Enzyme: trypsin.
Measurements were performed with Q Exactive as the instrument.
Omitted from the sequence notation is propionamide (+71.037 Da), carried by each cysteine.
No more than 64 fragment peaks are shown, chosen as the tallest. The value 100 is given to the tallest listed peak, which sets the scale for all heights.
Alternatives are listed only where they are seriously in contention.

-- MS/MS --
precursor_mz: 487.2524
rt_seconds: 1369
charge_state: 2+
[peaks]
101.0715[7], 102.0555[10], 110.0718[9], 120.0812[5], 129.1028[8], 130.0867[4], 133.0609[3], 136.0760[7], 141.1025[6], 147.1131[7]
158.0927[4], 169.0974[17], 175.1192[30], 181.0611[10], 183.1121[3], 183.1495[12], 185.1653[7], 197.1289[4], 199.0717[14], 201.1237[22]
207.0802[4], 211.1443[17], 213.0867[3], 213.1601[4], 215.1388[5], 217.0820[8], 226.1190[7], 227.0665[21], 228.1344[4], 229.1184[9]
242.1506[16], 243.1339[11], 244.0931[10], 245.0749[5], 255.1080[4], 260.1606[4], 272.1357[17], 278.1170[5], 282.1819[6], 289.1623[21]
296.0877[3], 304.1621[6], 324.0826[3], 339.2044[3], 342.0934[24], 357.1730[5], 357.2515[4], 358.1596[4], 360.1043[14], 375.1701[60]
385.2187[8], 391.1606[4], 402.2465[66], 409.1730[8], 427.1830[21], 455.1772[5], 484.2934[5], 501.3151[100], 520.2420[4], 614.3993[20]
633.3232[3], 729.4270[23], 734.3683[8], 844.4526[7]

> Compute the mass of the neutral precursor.
Mass (neutral) 972.490 Da, computed as (m/z − 1.00728) × 2.

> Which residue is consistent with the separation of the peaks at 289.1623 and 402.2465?
The spacing of 113.0842 matches leucine or isoleucine (L/I), whose residue mass is 113.0841.

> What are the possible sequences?
EDDIVINR
Probability correct: 99%

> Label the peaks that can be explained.
175.1192	y1 +R
289.1623	y2 +N
402.2465	y3 +I
501.3151	y4 +V
614.3993	y5 +I
729.4270	y6 +D
844.4526	y7 +D
245.0749	b2 +ED
360.1043	b3 +D
158.0927	y1-NH3
272.1357	y2-NH3
385.2187	y3-NH3
484.2934	y4-NH3
227.0665	b2-H2O
342.0934	b3-H2O
455.1772	b4-H2O
102.0555	a1
217.0820	a2
185.1653	IV-CO internal
201.1237	DI-CO internal
213.1601	IV internal
228.1344	IN internal
229.1184	DI internal

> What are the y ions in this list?
y1, y2, y3, y4, y5, y6 and y7.